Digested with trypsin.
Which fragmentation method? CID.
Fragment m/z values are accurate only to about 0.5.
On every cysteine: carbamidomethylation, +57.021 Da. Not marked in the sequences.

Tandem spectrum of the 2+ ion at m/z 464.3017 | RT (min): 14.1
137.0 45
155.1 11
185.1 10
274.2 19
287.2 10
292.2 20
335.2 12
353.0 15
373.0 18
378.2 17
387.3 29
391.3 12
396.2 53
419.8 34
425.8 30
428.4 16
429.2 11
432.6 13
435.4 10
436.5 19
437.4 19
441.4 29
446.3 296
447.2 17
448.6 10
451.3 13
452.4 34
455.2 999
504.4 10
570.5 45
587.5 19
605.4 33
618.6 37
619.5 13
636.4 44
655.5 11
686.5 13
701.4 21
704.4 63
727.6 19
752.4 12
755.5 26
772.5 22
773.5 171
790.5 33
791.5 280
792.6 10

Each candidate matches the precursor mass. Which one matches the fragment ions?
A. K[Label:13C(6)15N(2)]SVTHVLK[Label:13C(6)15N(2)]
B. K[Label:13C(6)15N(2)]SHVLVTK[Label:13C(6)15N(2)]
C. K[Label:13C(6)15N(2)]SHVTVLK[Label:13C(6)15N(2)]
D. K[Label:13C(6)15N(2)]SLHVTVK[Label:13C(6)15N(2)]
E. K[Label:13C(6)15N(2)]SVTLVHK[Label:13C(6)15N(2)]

E; K[Label:13C(6)15N(2)]SVTLVHK[Label:13C(6)15N(2)]. b and y ions that find a matching peak: 9 for A, 8 for B, 7 for C, 8 for D and 12 for E.

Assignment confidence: 0.99
Peak labels: 455.2: parent-H2O 2+, 791.5: y7, 773.5: b7, 704.4: y6, 636.4: b6, 605.4: y5, 755.5: b7-H2O, 292.2: y2, 792.6: y7 M+1